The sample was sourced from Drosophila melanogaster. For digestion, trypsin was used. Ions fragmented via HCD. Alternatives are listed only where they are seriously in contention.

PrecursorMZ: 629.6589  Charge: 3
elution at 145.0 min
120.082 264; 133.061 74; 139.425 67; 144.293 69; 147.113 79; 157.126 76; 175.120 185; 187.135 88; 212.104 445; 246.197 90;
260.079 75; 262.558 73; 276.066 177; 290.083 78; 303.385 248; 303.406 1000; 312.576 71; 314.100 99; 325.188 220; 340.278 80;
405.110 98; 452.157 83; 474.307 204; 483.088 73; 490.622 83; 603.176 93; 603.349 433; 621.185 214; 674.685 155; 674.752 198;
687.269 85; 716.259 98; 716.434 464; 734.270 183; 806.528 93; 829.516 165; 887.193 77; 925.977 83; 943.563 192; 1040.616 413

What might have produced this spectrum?
1. DC[Carbamidomethyl]ETDIIPNILESIVR - 99%

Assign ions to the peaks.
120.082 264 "unassigned"; 133.061 74 "unassigned"; 139.425 67 "unassigned"; 144.293 69 "unassigned"; 147.113 79 "unassigned"; 157.126 76 "unassigned"; 175.120 185 "y1"; 187.135 88 "unassigned"; 212.104 445 "internal PN"; 246.197 90 "unassigned";
260.079 75 "unassigned"; 262.558 73 "unassigned"; 276.066 177 "b2"; 290.083 78 "internal C[Carbamidomethyl]E"; 303.385 248 "unassigned"; 303.406 1000 "unassigned"; 312.576 71 "unassigned"; 314.100 99 "unassigned"; 325.188 220 "internal IPN"; 340.278 80 "unassigned";
405.110 98 "b3"; 452.157 83 "unassigned"; 474.307 204 "y4"; 483.088 73 "unassigned"; 490.622 83 "unassigned"; 603.176 93 "b5-18"; 603.349 433 "y5"; 621.185 214 "b5"; 674.685 155 "unassigned"; 674.752 198 "unassigned";
687.269 85 "unassigned"; 716.259 98 "b6-18"; 716.434 464 "y6"; 734.270 183 "b6"; 806.528 93 "unassigned"; 829.516 165 "y7"; 887.193 77 "unassigned"; 925.977 83 "unassigned"; 943.563 192 "y8"; 1040.616 413 "y9"

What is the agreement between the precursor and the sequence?
Compared with the calculated m/z (629.6558), the error amounts to +4.9 ppm.

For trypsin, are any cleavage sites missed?
There are none.

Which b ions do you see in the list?
b2, b3, b5 and b6.

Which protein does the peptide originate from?
Mitochondrial import inner membrane translocase subunit TIM44 (CG11779-RA, H5V8E8), residues 346 to 361 (not unique: other genes encoding it, 3).